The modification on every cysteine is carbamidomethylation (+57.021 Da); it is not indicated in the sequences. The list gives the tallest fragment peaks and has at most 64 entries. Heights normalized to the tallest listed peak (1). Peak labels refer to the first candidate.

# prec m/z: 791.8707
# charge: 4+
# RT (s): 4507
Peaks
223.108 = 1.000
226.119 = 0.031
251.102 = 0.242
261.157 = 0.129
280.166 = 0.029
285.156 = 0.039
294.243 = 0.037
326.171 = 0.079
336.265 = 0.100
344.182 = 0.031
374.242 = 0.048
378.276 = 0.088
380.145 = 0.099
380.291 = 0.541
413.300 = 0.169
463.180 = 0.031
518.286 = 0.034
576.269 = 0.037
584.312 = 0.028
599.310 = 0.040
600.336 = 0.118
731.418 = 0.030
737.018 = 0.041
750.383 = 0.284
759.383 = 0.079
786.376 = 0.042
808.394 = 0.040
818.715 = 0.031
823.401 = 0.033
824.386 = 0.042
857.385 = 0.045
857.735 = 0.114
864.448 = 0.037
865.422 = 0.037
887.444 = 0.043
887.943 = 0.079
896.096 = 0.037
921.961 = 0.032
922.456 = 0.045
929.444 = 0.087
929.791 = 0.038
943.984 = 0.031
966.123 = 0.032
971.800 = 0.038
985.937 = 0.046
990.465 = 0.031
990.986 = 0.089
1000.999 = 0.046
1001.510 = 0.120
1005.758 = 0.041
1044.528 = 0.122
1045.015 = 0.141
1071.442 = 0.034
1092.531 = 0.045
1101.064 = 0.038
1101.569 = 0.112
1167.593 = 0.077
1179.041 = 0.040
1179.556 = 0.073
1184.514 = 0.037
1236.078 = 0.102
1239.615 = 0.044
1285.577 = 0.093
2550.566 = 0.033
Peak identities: y2 at 261.16, y3 at 374.24, y5 at 600.34, y8 at 1001.51, y12^2 at 750.38, y14^2 at 865.42, y15^2 at 921.96, y16^2 at 990.47, y18^3 at 737.02, y20^2 at 1236.08, y20^3 at 824.39, y21^2 at 1285.58, y21^3 at 857.39, y24^3 at 971.80, b2 at 251.10, b3 at 380.15, b10 at 1184.51, b4-H2O at 463.18, b5-H2O at 576.27, a2 at 223.11, int. ETL-H2O at 326.17, int. ETL at 344.18, y15^2 isotope at 922.46
Peptide call: SYETLVDFDNHLDDIRNDWTNPEINK as its M+1 isotope
Match confidence: high, 85%
Also possible: SYETLVDFDNHLDDIRN(deam)DWTNPEINK (very low, 5%)
Elemental formula: C138H203N37O49
Calculated mass: 3162.4530 Da
Protein match: ER membrane protein complex subunit 8 (EMC8, O43402)
Position in protein: 179-204
Taxon: Homo sapiens
Order not shown by the fragments: S1-Y2, T4-L5, D7-F8, D9-N10, I15-D18, W19-N21, P22-E23, N25-K26

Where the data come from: The sample originates from Homo sapiens. Experimental condition: strain: U2OS; treatment: untreated; time: 0 h; extract: His10-SUMO-2 conjugate purification (denaturing). Protease used: trypsin. Fragmentation was carried out by HCD.